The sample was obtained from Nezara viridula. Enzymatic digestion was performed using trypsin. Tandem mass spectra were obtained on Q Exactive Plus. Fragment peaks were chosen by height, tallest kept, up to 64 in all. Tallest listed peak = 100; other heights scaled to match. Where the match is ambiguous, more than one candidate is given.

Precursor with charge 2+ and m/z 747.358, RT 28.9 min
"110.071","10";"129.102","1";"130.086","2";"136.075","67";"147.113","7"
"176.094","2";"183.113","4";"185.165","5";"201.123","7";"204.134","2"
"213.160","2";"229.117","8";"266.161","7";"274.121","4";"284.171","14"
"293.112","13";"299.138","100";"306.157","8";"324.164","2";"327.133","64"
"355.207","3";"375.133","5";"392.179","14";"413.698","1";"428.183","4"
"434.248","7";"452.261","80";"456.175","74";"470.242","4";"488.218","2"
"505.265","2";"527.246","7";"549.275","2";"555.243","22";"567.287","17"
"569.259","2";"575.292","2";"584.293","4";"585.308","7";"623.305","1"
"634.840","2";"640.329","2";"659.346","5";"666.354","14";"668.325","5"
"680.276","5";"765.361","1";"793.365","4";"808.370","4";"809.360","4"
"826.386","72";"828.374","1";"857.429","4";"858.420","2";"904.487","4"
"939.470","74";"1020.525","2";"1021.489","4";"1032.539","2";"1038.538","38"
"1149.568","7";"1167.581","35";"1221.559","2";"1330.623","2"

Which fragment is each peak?
299.138 is a2, 452.261 is y4, 939.470 is y8, 456.175 is b3, 826.386 is y7, 136.075 is immonium Y, 327.133 is b2, 1038.538 is y9, 1167.581 is y10, 555.243 is b4, 567.287 is y5, 284.171 is y2, 666.354 is y6, 392.179 is int. YEV, 293.112 is int. YE, 110.071 is immonium H, 229.117 is int. EV, 306.157 is int. PAH, 434.248 is y4-H2O, 266.161 is y2-H2O, 527.246 is a4, 1149.568 is y10-H2O, 201.123 is int. EV-CO, 147.113 is y1, 668.325 is b5, 375.133 is int. C[Carbamidomethyl]VD, 185.165 is int. VI-CO, 470.242 is y8 2+, 808.370 is y7-H2O, 584.293 is y10 2+, 428.183 is a3, 809.360 is y7-NH3, 274.121 is int. IC[Carbamidomethyl], 355.207 is y3, 575.292 is y10-H2O 2+, 130.086 is y1-NH3, 488.218 is int. IC[Carbamidomethyl]VD, 505.265 is int. YEVI, 549.275 is y5-H2O, 213.160 is int. VI, 1020.525 is y9-H2O, 640.329 is a5, 413.698 is y7 2+, 129.102 is y1-H2O

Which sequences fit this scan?
YYEVIC[Carbamidomethyl]VDPAHK
Confidence: 0.99

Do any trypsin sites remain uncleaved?
Missed cleavages: none.